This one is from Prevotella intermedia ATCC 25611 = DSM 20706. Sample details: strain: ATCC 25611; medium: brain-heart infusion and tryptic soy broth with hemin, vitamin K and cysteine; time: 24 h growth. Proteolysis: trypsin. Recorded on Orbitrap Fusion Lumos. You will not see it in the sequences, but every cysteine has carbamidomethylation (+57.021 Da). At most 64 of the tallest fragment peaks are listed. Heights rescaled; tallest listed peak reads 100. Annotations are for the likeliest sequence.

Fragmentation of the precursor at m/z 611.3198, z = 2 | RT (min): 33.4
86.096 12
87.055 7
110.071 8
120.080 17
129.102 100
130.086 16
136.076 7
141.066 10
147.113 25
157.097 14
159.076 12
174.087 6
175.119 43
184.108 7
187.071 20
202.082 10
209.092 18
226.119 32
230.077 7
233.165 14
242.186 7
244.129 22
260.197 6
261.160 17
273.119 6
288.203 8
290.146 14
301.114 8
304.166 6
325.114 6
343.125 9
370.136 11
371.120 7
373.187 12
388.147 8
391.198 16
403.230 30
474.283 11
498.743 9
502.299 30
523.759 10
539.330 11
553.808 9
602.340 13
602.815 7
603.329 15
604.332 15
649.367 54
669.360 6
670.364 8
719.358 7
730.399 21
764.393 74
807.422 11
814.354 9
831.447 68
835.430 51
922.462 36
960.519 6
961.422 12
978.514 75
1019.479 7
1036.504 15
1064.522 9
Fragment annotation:
| m/z | ion |
|---|---|
| 175.119 | y1 |
| 288.203 | y2 |
| 474.283 | y3 |
| 602.340 | y4 |
| 730.399 | y5 |
| 831.447 | y6 |
| 978.514 | y7 |
| 553.808 | y8 2+ |
| 244.129 | b2 |
| 391.198 | b3 |
| 226.119 | b2-H2O |
| 373.187 | b3-H2O |
| 602.815 | prec-NH3 2+ |
| 86.096 | immonium L/I |
| 120.080 | immonium F |
Proposed peptide: DKFTQQWLR - confident
Mods: none; Molecular formula: C56H84N16O15; Precursor error: -4.2 ppm; Share of listed intensity explained: 31%; Cleavages seen: 8 of 8; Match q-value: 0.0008; Order not shown by the fragments: none
Likely co-fragmented peptide: ADNSADFVIDR [z=2] - b2 187.071, y2 290.146, b3 301.114, b4 388.147, y3 403.230, y4 502.299, y5 649.367, y6 764.393, y7 835.430, y8 922.462, y9 1036.504